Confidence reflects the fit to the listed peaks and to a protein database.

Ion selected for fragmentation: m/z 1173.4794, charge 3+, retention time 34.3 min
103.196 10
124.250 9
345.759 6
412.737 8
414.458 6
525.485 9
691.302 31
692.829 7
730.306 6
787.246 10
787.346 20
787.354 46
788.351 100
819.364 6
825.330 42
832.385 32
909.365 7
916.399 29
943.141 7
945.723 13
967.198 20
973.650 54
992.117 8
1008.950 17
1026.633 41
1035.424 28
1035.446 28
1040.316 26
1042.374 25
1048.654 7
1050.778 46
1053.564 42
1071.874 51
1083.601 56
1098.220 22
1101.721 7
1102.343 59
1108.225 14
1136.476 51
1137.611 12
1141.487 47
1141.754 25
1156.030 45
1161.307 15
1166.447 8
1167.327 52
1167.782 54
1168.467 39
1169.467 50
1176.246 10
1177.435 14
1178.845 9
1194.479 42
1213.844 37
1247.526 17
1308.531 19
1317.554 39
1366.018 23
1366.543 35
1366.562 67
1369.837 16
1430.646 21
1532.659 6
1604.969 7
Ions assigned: 787.346 = y7; 787.354 = b7; 916.399 = b8 +E; 1532.659 = b14; 1366.018 = b24 2+; 1071.874 = y19-NH3 2+; 788.351 = b7 iso1
Proposed peptides:
#1 AVSDWIDEQEKGSSEQAES[+79.9663]DNMDVPPEDDSK at M+1 (confidence 0.30)
#2 AVSDWIDEQEKGSS[+79.9663]EQAESDNMDVPPEDDSK at M+1 (confidence 0.10)
#3 AVSDWIDEQEKGS[+79.9663]SEQAESDNMDVPPEDDSK at M+1 (confidence 0.10)
Observed mass: 3517.416 Da (M+1 peak)

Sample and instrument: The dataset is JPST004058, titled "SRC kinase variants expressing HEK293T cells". The sample comes from Homo sapiens. The sample: strain: HEK293T; material: cell lysate; extract: TiO2 phosphopeptide enrichment. Protein cleavage by trypsin.